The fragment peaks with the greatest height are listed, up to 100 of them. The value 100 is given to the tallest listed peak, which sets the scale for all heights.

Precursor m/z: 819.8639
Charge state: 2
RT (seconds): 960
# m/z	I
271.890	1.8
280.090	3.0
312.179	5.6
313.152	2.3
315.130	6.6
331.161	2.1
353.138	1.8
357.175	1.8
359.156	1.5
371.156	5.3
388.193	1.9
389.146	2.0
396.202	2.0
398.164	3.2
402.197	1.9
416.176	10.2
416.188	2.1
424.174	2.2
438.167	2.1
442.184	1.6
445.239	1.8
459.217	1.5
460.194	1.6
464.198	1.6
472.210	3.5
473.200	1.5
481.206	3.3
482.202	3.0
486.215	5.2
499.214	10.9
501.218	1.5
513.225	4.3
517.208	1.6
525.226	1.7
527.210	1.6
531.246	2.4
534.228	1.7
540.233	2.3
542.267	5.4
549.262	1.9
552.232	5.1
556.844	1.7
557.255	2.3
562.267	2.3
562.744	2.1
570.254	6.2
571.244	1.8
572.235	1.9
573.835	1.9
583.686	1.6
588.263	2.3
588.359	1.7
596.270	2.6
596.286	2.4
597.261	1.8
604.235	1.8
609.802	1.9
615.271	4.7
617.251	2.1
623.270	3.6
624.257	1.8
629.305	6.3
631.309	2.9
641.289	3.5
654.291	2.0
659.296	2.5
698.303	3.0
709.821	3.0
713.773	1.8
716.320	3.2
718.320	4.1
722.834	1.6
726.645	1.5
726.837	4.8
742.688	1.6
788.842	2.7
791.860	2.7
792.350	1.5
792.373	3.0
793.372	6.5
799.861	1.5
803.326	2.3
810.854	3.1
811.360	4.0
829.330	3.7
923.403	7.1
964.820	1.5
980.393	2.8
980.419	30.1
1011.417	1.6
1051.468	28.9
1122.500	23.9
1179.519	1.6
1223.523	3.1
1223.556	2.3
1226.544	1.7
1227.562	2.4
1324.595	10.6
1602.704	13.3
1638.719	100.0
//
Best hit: GEQTTAAGMYSETHR - high
Modified residues: none | Calculated mass: 1637.7104 Da | Mass error: +1.7 ppm | Intensity explained: 65% | Source protein: Bifunctional protein FolD (folD, B8H4A3) | Position in protein: 56-70
What each peak is:
mz,ion
1638.719,prec
980.419,y8
1051.468,y9
1122.500,y10
499.214,b5-H2O
1324.595,y12
416.176,b4
923.403,y7
315.130,b3
629.305,y5
570.254,b6-H2O
312.179,y2
542.267,y4
726.837,y13++
718.320,y13-NH3++
811.360,prec-NH3++
641.289,b7-H2O
398.164,b4-H2O
716.320,b8
810.854,prec-H2O++
698.303,b8-H2O
792.373,y6
482.202,y8-NH3++
631.309,a7
659.296,b7
313.152,internal QTT-H2O
588.263,b6
1223.556,y11
331.161,internal QTT
396.202,y3-NH3
654.291,y12-NH3++
402.197,internal QTTA
571.244,b6-NH3
359.156,internal EQT

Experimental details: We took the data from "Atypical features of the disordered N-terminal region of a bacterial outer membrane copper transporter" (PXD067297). Species sampled: Caulobacter vibrioides NA1000. Sample conditions: strain: NA1000; medium: PYE. The digest was prepared with trypsin. These spectra were measured on timsTOF Pro.